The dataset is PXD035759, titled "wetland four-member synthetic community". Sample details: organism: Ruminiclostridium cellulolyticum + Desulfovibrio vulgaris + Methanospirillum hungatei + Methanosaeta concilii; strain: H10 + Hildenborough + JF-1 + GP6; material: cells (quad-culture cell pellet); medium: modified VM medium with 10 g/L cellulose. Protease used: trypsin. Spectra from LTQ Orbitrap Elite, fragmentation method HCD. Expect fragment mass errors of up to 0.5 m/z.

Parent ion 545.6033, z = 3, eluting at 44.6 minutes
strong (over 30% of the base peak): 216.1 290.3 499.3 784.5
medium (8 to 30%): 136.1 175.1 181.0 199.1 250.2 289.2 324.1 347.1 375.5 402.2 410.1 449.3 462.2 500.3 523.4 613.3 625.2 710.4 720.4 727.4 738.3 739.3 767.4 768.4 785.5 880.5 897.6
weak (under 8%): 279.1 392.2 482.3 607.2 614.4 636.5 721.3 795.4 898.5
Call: SQMDYLLGNNPLNR (confidence 99%)
Precursor error: -0.1 ppm | Backbone bonds with an ion: 12 of 13 | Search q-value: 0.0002 | Organism: Ruminiclostridium cellulolyticum | Neutral mass: 1633.788 Da
Matched peaks: 136.1 immonium Y; 175.1 y1; 199.1 b2-NH3; 216.1 b2; 250.2 y4²⁺; 289.2 y2; 347.1 b3; 402.2 y3; 449.3 y8²⁺; 462.2 b4; 482.3 y4-NH3; 499.3 y4; 500.3 y4+i; 607.2 b5-H2O; 613.3 y5; 614.4 y5+i; 625.2 b5; 710.4 y12²⁺ or y6-NH3; 720.4 b6-H2O; 727.4 y6; 738.3 b6; 739.3 b6+i; 767.4 y7-NH3; 768.4 y7-NH3+i; 784.5 y7; 785.5 y7+i; 897.6 y8; 898.5 y8+i